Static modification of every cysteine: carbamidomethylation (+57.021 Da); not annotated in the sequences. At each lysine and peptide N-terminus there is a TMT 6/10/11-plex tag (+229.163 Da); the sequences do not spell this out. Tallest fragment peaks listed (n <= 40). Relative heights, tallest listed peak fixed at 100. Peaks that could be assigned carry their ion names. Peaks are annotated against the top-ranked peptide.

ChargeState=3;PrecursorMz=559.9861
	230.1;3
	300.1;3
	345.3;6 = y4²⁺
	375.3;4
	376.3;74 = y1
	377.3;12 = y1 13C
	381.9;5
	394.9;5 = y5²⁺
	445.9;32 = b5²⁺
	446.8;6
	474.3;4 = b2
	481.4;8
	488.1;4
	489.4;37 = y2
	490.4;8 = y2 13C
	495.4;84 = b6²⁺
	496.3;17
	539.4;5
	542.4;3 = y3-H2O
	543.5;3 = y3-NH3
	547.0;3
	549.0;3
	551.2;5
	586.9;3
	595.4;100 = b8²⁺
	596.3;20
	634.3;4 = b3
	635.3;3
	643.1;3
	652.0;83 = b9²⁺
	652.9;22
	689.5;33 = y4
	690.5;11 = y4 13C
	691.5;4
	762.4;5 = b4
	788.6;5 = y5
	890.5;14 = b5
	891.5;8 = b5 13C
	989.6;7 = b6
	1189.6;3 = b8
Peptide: MICQQVEAIK
Estimated confidence: confident, 99%
Other candidates: none found
Modified residues: only the fixed ones; Calculated monoisotopic mass: 1676.9359 Da; Mass error: +0.3 ppm; Intensity explained: 82%; Bond coverage: 7 of 9; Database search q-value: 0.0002; Precursor neutral mass: 1676.936 Da

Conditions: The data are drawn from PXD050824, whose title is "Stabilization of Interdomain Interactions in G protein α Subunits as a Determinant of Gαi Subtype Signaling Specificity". organism=Homo sapiens. The peptides come from proteins digested with trypsin. The peptide ions were fragmented by CID; the mass spectrometer was Orbitrap Fusion. The fragment scans are low resolution (about ±0.5 m/z).